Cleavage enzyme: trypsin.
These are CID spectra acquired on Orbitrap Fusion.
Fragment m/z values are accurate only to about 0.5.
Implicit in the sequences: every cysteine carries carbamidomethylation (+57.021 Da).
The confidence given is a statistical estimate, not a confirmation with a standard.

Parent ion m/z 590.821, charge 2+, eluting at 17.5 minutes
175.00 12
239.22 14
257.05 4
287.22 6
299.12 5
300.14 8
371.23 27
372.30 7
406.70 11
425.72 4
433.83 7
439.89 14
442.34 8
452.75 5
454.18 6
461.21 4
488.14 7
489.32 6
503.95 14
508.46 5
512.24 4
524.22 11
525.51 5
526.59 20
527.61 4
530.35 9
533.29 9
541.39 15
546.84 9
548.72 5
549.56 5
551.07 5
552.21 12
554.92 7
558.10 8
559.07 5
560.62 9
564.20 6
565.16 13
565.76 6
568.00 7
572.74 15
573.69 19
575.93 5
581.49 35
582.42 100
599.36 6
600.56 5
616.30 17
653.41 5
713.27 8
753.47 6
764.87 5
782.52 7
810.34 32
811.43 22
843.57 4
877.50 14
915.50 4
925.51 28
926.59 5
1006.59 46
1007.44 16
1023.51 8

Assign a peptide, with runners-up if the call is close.
VRDGHQALER
Conf.: 0.99

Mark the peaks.
175.00: y1
239.22: b2-NH3
287.22: y2-NH3
371.23: b3
372.30: b3 iso1
488.14: y4
503.95: b9(2+)
541.39: y9(2+)
565.16: b5
581.49: p-H2O(2+)
599.36: y5-NH3
616.30: y5
753.47: y6
810.34: y7
877.50: b8
925.51: y8
926.59: y8 iso1
1006.59: b9
1007.44: b9 iso1

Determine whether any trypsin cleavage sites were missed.
No cut occurred after R2, so the count is 1.

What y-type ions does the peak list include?
y1, y4, y5, y6, y7, y8 and y9.